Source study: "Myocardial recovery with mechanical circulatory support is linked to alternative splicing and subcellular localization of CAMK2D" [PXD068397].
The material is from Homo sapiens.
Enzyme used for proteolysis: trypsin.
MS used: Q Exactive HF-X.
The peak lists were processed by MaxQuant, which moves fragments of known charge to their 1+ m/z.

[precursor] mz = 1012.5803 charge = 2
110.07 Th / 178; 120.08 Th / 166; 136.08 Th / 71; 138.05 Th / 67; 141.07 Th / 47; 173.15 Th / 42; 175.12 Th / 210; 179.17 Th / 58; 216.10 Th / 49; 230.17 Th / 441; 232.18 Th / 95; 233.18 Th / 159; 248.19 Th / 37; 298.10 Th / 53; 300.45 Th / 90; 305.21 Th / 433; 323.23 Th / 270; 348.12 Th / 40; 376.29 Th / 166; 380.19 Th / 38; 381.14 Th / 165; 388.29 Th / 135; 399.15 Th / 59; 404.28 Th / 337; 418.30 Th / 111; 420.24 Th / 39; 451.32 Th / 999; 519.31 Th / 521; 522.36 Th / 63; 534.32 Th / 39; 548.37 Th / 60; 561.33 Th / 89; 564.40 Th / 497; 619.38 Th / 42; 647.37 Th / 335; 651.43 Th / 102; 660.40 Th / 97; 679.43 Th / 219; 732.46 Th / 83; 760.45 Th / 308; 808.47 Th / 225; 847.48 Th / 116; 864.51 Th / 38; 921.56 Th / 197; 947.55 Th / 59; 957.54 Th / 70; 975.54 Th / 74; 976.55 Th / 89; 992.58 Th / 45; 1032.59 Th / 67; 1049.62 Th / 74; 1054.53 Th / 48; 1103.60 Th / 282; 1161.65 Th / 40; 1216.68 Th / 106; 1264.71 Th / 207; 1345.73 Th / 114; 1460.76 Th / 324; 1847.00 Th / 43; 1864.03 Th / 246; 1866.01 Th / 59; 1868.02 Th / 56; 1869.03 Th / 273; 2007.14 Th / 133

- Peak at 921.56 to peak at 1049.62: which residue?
  Measured gap 128.06 versus residue mass 128.06: a match to glutamine (Q).

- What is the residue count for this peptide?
  12 residues.

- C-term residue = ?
  Lysine, symbol K.

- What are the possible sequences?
  (tmtpro)-VDQLSQQLEDLK(tmtpro) - 0.99

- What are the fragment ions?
  216.10 int. SQ; 305.21 tag ion; 376.29 a(1); 404.28 b(1); 451.32 y(1); 519.31 b(2); 564.40 y(2); 619.38 a(3); 647.37 b(3); 679.43 y(3); 732.46 a(4); 760.45 b(4); 808.47 y(4); 847.48 b(5); 921.56 y(5); 947.55 a(6); 957.54 b(6)-18; 975.54 b(6); 976.55 b(6)+i; 1032.59 y(6)-17; 1049.62 y(6); 1103.60 b(7); 1216.68 b(8); 1264.71 y(8); 1345.73 b(9); 1460.76 b(10)

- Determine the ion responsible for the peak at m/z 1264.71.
  Ion y(8) is the peak at m/z 1264.71: the last 8 residues (SQQLEDLK), charge 1+.

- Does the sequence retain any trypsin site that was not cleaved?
  The peptide contains none.

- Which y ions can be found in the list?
  y1, y2, y3, y4, y5, y6 and y8.